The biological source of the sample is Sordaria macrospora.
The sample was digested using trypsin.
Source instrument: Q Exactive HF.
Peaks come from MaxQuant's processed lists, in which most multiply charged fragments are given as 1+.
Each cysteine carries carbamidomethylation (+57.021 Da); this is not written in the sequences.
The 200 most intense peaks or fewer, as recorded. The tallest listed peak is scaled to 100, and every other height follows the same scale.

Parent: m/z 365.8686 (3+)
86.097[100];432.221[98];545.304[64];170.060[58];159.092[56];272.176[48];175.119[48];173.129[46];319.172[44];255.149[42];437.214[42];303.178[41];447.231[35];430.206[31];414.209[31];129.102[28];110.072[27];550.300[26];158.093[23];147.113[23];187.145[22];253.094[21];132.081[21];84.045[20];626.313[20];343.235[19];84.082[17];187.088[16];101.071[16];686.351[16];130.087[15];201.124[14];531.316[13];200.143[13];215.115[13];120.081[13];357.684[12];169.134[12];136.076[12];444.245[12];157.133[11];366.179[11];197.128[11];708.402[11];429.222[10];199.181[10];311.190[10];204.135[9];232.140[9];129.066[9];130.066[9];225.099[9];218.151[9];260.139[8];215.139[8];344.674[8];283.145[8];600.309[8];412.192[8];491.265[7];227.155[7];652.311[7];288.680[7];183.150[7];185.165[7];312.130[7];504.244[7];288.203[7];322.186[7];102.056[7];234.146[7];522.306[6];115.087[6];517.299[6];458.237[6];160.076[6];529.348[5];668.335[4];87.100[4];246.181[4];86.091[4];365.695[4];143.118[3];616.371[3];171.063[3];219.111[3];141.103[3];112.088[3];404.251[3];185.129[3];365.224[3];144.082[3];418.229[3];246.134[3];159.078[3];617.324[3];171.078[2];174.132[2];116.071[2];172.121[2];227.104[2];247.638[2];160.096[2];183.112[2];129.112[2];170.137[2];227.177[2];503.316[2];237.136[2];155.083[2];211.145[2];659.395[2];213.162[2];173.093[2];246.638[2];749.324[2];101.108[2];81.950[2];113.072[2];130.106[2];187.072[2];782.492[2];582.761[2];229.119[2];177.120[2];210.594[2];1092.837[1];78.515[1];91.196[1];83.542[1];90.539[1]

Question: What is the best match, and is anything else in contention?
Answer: {"ALHDLVQSGR": "confident"}

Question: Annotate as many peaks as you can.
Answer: 84.045 imm Q-NH3, 86.097 imm L/I, 87.100 imm L/I isotope, 101.071 imm Q, 110.072 imm H, 112.088 imm R-NH3, 129.112 imm R, 157.133 a2, 158.093 y1-NH3, 175.119 y1, 185.129 b2, 215.115 y2-NH3, 219.111 b4 2+, 232.140 y2, 319.172 y3, 322.186 b3, 366.179 int(LHD), 429.222 y4-H2O, 430.206 y4-NH3, 437.214 b4, 447.231 y4, 522.306 a5, 550.300 b5